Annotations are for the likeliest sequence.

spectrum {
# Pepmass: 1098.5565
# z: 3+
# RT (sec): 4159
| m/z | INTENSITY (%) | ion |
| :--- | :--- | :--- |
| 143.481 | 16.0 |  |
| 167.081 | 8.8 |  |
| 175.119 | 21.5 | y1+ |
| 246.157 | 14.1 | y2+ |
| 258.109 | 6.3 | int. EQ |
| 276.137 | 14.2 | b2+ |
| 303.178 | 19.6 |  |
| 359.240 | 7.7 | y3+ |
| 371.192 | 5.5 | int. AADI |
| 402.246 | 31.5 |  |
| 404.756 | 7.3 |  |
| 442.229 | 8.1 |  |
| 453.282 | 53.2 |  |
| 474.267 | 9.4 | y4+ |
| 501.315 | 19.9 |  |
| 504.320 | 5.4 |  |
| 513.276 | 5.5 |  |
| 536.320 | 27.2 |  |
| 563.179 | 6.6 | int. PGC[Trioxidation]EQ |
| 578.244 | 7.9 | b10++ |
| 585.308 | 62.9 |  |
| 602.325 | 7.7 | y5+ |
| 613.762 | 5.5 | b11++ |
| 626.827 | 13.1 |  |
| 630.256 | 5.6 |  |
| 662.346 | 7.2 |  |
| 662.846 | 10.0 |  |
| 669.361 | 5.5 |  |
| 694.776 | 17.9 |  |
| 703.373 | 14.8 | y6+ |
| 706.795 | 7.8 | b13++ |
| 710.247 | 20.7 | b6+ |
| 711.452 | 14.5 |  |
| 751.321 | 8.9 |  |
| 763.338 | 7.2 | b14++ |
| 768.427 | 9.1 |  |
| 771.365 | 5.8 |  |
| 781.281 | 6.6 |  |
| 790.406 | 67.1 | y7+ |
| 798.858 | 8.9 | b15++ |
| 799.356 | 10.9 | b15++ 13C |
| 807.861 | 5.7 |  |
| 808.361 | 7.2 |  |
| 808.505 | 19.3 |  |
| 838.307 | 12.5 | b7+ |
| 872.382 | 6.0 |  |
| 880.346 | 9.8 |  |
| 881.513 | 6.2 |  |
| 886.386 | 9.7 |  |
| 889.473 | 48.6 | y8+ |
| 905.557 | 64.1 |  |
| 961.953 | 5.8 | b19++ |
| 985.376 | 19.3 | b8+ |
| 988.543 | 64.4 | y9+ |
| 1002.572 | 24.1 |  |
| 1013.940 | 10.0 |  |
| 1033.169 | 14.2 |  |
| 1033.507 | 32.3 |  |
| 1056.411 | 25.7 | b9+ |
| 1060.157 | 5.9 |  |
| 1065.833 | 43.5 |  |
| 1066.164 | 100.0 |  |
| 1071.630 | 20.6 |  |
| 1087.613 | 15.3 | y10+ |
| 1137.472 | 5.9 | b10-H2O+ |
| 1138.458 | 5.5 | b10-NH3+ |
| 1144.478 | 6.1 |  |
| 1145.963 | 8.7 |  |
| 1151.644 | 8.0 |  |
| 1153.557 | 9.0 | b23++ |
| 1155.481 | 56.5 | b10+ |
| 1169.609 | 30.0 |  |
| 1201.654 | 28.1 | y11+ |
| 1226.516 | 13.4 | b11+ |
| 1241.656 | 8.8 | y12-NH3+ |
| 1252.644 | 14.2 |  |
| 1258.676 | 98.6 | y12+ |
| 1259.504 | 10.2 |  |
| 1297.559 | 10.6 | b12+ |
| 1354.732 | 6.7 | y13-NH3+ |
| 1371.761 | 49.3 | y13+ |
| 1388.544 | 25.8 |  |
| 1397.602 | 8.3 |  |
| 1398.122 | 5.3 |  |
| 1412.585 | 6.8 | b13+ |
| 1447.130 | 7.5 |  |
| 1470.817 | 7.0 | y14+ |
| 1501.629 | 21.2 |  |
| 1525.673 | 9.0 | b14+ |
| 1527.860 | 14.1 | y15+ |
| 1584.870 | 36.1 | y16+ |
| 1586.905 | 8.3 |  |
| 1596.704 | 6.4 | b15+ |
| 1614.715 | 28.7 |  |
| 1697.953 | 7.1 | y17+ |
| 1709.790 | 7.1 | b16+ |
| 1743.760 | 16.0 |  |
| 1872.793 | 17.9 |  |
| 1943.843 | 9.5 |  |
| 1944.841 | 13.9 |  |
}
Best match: M[Oxidation]KPGC[Trioxidation]EQFAVAADIALGGVLGNVVVSTQDIAR
Certainty: 0.85
Other candidates: something unlisted 0.15
Molecular formula: C140H233N39O48S2
Theoretical neutral mass: 3292.6432 Da
Precursor mass error: +1.4 ppm
Matched intensity: 45%
Backbone bonds with an ion: 27 of 31
Neutral mass: 3292.648 Da
Residues the ladder does not order: M1-K2, P3-E6

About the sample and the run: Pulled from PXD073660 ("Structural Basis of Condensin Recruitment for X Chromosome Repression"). The sample was taken from Caenorhabditis elegans. The study asks how the C. elegans dosage compensation condensin IDC is recruited to the X chromosomes and identifies SDC-3 as an adaptor binding the DPY-27 elbow. Purified recombinant condensin IDC subcomplexes and SDC-3 fragments were cross-linked with BS3 and analysed by cross-linking mass spectrometry to support cryo-EM structural modelling. Sample details: treatment: BS3 cross-linking; dose: 0.5 mM BS3; extract: in-gel trypsin digest of cross-linked bands. Digest: trypsin. The instrument used was Orbitrap Ascend.